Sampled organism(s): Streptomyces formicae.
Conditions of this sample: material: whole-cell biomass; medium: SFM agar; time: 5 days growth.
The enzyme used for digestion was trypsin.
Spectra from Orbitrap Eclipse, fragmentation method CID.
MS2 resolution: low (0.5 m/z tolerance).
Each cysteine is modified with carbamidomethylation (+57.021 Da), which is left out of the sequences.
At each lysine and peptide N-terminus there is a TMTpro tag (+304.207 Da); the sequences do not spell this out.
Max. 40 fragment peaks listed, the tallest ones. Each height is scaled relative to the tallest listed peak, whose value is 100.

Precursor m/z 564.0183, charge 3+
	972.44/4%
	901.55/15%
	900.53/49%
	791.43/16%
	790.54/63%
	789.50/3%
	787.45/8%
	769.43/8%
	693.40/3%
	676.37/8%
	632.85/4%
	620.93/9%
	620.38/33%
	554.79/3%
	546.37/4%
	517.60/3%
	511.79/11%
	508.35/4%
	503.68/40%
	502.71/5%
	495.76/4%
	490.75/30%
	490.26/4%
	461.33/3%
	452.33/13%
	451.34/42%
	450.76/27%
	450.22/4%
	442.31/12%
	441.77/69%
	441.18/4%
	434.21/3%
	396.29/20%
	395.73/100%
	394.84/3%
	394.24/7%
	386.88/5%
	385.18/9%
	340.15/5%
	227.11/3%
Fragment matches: 451.34 [y1 +K]; 693.40 [y3 +EL]; 790.54 [y4 +P]; 395.73 [y4^2]; 502.71 [y6^2 +TL]; 461.33 [b2 +GV]; 787.45 [b6]; 394.24 [b6^2]; 900.53 [b7 +L]; 450.76 [b7^2]; 620.38 [b10^2 +PEL]; 434.21 [y1-NH3]; 546.37 [y2-H2O]; 676.37 [y3-NH3]; 769.43 [b6-H2O]; 385.18 [b6-H2O^2]; 441.77 [b7-H2O^2]; 490.26 [b8-H2O^2]; 554.79 [b9-H2O^2]; 791.43 [y4+i]; 901.55 [b7+i]
Peptide call: GVPGATLPELK
Posterior probability: 99%
Mods: only the fixed ones; Theoretical neutral mass: 1689.0322 Da; Precursor mass error: +0.5 ppm; Matched intensity: 73%; Protein match: Methionine synthase (KY5_1460c, A0A291Q4M2); Location: 882-892; Organism: Streptomyces formicae; Precursor neutral mass: 1689.033 Da